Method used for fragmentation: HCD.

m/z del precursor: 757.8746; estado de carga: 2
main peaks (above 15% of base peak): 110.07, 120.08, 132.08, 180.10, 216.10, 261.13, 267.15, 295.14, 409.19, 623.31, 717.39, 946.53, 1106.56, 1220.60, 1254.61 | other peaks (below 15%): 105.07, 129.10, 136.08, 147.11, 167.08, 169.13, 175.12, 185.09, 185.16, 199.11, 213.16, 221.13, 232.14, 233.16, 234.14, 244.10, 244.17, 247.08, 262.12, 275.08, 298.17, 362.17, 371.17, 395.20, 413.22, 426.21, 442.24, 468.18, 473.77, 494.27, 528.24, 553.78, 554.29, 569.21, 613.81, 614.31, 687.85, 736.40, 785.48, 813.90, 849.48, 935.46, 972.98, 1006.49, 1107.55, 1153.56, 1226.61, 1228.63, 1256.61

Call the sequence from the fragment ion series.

The precursor sits at m/z 757.8746 with charge 2+, so the neutral mass is 1513.735 Da.

y series, C-terminal residue first, counted from water plus a proton (19.018):
y1 175.12: +156.10 = R
y2 232.14: +57.02 = G
y3 395.20: +163.06 = Y
y4 494.27: +99.07 = V
y5 623.31: +129.04 = E
y6 736.40: +113.09 = L/I
y7 849.48: +113.08 = L/I
y8 946.53: +97.05 = P
y9 1106.56: +160.03 = C(+57.02)
y10 1220.60: +114.04 = N
Gap between the last y ion and the whole peptide (MH+): 294.14 = a gap consistent with F + F

b series from the N-terminal end, starting value H+ (1.007):
b2 295.14: +294.13 = a gap consistent with F + F
b3 409.19: +114.05 = N
b4 569.21: +160.02 = C(+57.02)

These singly charged ions give only part of the sequence: [294.13]NC(cam)PLLEVYGR. L stands for leucine or isoleucine, which have the same mass.

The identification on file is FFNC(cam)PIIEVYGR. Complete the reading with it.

The gap of 294.13 is FF, calculated 294.137.
Calculated mass 1513.739 Da; observed 1513.735 Da.

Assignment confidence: secure
Marked peaks:
| m/z | ion |
|---|---|
| 175.12 | y1 |
| 232.14 | y2 |
| 395.20 | y3 |
| 494.27 | y4 |
| 623.31 | y5 |
| 736.40 | y6 |
| 849.48 | y7 |
| 946.53 | y8 |
| 473.77 | y8++ |
| 1106.56 | y9 |
| 553.78 | y9++ |
| 1220.60 | y10 |
| 295.14 | b2 |
| 409.19 | b3 |
| 569.21 | b4 |
| 267.15 | a2 |
| 247.08 | NC(cam)-CO internal |
| 262.12 | FN internal |
| 275.08 | NC(cam) internal |
| 120.08 | immonium F |
| 136.08 | immonium Y |